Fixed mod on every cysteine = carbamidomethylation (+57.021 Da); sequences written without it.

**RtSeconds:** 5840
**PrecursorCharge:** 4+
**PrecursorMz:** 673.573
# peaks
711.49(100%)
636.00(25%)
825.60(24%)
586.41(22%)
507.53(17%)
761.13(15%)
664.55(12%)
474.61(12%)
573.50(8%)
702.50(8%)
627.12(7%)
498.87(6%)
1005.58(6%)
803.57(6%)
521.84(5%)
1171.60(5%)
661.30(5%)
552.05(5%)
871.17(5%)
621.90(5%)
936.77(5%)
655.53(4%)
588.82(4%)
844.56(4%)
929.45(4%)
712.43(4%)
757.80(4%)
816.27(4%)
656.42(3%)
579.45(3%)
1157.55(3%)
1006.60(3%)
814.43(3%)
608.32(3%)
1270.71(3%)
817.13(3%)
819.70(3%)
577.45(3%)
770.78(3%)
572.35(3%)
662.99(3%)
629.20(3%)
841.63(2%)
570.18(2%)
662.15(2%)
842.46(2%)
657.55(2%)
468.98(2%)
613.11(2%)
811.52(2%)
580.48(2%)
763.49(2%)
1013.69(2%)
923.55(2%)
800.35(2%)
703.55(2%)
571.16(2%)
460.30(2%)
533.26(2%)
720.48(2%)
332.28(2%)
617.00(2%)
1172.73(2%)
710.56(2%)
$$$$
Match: IEHDTFGEIEVPADKYWGAQTER [confident, 99%]
Chemical formula: C120H175N31O40 | Calculated mass: 2690.2613 Da | Matched intensity: 61% | Bonds covered: 9 of 22 | Protein match: Fumarate hydratase class II (fumC, P64172) | Location: 5-27 | Taxon: Staphylococcus aureus | Stretches of unproven order: I1-G7, A13-K15, Y16-W17, G18-A19, Q20-R23
Identified fragments:
| m/z | ion |
|---|---|
| 533.26 | y4 |
| 661.30 | y6 |
| 662.99 | y11++ |
| 711.49 | y12++ |
| 474.61 | y12+++ |
| 761.13 | y13++ |
| 507.53 | y13+++ |
| 825.60 | y14++ |
| 800.35 | b7 |
| 929.45 | b8 |
| 1171.60 | b10 |
| 1270.71 | b11 |
| 636.00 | b11++ |
| 841.63 | b15++ |
| 702.50 | y12-H2O++ |
| 586.41 | b10++ or y5-H2O |
| 662.15 | y6 M+1 |
| 1172.73 | b10 M+1 |

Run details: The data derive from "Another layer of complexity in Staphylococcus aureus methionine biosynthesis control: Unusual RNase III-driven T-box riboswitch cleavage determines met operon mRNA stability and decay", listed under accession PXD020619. Taxonomy: Staphylococcus aureus subsp. aureus str. Newman. Proteolytic enzyme: trypsin. Frag. method: CID. Low-resolution MS/MS; allow 0.5 m/z on fragment masses.